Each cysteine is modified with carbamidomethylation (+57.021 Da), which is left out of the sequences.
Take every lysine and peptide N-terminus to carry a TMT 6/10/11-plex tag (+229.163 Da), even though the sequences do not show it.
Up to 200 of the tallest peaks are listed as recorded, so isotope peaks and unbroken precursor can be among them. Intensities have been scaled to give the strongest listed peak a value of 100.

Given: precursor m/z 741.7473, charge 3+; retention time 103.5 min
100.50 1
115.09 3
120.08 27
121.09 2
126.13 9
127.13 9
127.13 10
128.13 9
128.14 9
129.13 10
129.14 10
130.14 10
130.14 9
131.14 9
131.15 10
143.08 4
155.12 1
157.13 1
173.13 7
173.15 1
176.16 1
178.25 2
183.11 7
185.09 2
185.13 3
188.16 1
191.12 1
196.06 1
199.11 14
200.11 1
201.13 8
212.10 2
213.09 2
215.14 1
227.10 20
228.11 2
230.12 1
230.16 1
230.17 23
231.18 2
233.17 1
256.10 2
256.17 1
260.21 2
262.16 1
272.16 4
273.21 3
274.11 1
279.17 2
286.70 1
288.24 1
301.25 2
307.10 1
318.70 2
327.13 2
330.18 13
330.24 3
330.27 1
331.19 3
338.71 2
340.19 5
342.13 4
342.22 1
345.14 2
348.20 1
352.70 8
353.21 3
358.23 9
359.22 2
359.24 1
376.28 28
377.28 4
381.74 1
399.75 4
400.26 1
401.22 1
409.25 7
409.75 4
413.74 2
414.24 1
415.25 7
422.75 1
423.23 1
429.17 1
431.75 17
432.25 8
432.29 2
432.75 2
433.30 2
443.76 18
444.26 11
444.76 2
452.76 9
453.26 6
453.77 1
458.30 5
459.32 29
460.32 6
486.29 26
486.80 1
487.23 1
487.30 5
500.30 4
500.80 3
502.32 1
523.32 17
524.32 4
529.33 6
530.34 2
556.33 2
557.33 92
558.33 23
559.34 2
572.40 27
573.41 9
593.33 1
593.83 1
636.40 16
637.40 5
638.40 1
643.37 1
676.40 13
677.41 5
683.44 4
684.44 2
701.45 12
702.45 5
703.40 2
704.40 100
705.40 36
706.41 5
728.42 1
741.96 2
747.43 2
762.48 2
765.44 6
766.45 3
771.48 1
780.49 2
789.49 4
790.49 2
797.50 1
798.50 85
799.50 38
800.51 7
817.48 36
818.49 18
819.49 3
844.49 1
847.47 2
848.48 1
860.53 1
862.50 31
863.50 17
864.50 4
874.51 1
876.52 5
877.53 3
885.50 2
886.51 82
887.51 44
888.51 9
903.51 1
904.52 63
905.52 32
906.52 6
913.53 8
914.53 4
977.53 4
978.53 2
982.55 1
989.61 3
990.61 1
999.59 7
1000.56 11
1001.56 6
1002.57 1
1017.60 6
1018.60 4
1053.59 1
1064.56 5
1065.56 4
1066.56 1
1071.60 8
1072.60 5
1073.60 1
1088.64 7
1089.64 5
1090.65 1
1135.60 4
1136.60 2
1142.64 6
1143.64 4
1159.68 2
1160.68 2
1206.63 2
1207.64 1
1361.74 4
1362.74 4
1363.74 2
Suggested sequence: QGAAFLSIAASDPELM[Oxidation]K
Probability: 99%
Formula: C93[13C]8H165N21[15N]2O30S
Calculated monoisotopic mass: 2222.2023 Da
Mass error: +8.0 ppm
Organism: Desulfitobacterium hafniense
Measured neutral mass: 2222.220 Da
Order not fixed by the main ion series: none
Fragment annotation: y1 = 376.28, y2 = 523.32, y2(2+) = 262.16, y3 = 636.40, y3(2+) = 318.70, y4 = 765.44, y5 = 862.50, y5(2+) = 431.75, y6 = 977.53, y7 = 1064.56, y8 = 1135.60, y9 = 1206.63, b1 = 358.23, b2 = 415.25, b3 = 486.29, b4 = 557.33, b5 = 704.40, b6 = 817.48, b7 = 904.52, b8 = 1017.60, b9 = 1088.64, b10 = 1159.68, b12 = 1361.74, y2-CH4SO = 459.32, y2-CH4SO(2+) = 230.16, y3-CH4SO = 572.40, y3-CH4SO(2+) = 286.70, y4-CH4SO = 701.45, y4-H2O = 747.43, y5-CH4SO = 798.50, y5-H2O = 844.49, y5-CH4SO(2+) = 399.75, y5-H2O(2+) = 422.75, y6-CH4SO = 913.53, y7-CH4SO = 1000.56, y8-CH4SO = 1071.60, y9-CH4SO = 1142.64, b7-H2O = 886.51, b8-H2O = 999.59, a1 = 330.24, a3 = 458.30, a4 = 529.33, a5 = 676.40, a6 = 789.49, a7 = 876.52, a8 = 989.61, AA-CO internal = 115.09, AA internal = 143.08, IA-CO internal = 157.13, LS-CO internal = 173.13, LS-H2O internal = 183.11, DP-CO internal = 185.09, IA internal = 185.13, PE-CO internal = 199.11, LS internal = 201.13, AAS-H2O internal = 212.10, DP internal = 213.09, PE internal = 227.10, AAS internal = 230.12, ASD-H2O internal = 256.10, IAA internal = 256.17, SIA internal = 272.16, ASD internal = 274.11, FLS-H2O internal = 330.18, PEL internal = 340.19, DPE internal = 342.13, AASD internal = 345.14, FLS internal = 348.20, SDPE internal = 429.17, PELM[Oxidation] internal = 487.23, imm F = 120.08, tag ion = 230.17, reporter = 126.13, reporter = 127.13, reporter = 127.13, reporter = 128.13, reporter = 128.14, reporter = 129.13, reporter = 129.14, reporter = 130.14, reporter = 130.14, reporter = 131.14, reporter = 131.15, imm F isotope = 121.09, PE-CO internal isotope = 200.11, PE internal isotope = 228.11, tag ion isotope = 231.18, FLS-H2O internal isotope = 331.19, b1 isotope = 359.24, y1 isotope = 377.28, y5-CH4SO(2+) isotope = 400.26, y5(2+) isotope = 432.25, y5(2+) 2nd isotope = 432.75, y2-CH4SO isotope = 460.32, b3 isotope = 487.30, y2 isotope = 524.32, a4 isotope = 530.34, b4 isotope = 558.33, b4 2nd isotope = 559.34, y3-CH4SO isotope = 573.41, y3 isotope = 637.40, y3 2nd isotope = 638.40, a5 isotope = 677.41, y4-CH4SO isotope = 702.45, b5 isotope = 705.40, b5 2nd isotope = 706.41, y4 isotope = 766.45, a6 isotope = 790.49, y5-CH4SO isotope = 799.50, y5-CH4SO 2nd isotope = 800.51, b6 isotope = 818.49, b6 2nd isotope = 819.49, y5 isotope = 863.50, y5 2nd isotope = 864.50, a7 isotope = 877.53, b7-H2O isotope = 887.51, b7-H2O 2nd isotope = 888.51, b7 isotope = 905.52, b7 2nd isotope = 906.52, y6-CH4SO isotope = 914.53, y6 isotope = 978.53, a8 isotope = 990.61, y7-CH4SO isotope = 1001.56, y7-CH4SO 2nd isotope = 1002.57, b8 isotope = 1018.60, y7 isotope = 1065.56, y7 2nd isotope = 1066.56, y8-CH4SO isotope = 1072.60, y8-CH4SO 2nd isotope = 1073.60, b9 isotope = 1089.64, b9 2nd isotope = 1090.65, y8 isotope = 1136.60, y9-CH4SO isotope = 1143.64, b10 isotope = 1160.68, y9 isotope = 1207.64, b12 isotope = 1362.74, b12 2nd isotope = 1363.74

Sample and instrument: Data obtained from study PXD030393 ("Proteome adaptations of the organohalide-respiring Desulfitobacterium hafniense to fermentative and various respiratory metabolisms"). Source species: Desulfitobacterium hafniense DCB-2. Experimental condition: strain: DCB-2; material: cells; extract: OFF-Gel peptide fraction; fraction: 02. Protein cleavage by trypsin. Acquisition: HCD on Orbitrap Fusion Lumos.